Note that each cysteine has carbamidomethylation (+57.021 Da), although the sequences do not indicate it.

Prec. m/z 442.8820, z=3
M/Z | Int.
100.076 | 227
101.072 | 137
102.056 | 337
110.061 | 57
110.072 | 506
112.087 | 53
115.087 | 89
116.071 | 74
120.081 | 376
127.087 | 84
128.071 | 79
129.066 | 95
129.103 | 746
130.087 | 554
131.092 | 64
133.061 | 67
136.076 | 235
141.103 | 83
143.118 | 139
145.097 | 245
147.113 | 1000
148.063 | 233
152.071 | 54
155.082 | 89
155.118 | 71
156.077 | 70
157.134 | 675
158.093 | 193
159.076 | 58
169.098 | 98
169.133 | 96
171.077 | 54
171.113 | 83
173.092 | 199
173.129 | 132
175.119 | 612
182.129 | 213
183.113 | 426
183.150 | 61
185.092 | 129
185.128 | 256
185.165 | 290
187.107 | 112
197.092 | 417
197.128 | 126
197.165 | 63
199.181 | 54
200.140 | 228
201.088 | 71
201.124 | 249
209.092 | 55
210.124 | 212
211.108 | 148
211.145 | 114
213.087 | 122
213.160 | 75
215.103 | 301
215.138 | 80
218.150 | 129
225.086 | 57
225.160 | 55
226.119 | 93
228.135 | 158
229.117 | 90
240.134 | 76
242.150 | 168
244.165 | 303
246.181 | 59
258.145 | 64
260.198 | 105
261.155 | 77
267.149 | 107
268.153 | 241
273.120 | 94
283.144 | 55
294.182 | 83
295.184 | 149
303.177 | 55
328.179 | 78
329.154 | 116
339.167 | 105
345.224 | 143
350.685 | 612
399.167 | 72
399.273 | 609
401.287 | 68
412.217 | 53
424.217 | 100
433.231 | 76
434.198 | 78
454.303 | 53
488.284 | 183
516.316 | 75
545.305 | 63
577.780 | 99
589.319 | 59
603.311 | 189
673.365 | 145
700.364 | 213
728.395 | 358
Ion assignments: y1 +R 175.12 | y3 +IL 401.29 | y4 +D 516.32 | y6 +PD 728.40 | y7^2 +H 433.23 | y10^2 +SSD 577.78 | b2 +AT 173.09 | y1-NH3 158.09 | b2-H2O 155.08 | a2 145.10 | immonium H 110.07 | immonium R-NH3 112.09
Putative IDs:
1) ATSSDHPDDILR [probable, 90%]
Molecular formula: C54H87N17O22; Precursor mass error: +2.3 ppm; Matched intensity: 15%; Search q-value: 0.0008; Taxon: Caenorhabditis elegans; Observed mass: 1325.624 Da; Stretches of unproven order: A1-T2, S3-D5, P7-D8

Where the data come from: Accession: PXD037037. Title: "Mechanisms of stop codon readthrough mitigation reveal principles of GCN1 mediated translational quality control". The study's record names Caenorhabditis elegans and Homo sapiens. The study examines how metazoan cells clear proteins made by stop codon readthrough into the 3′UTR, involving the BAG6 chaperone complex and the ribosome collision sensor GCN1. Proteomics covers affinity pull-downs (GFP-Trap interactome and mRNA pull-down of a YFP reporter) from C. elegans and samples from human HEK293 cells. Cleavage enzyme: trypsin. Measured on Q Exactive HF (HCD).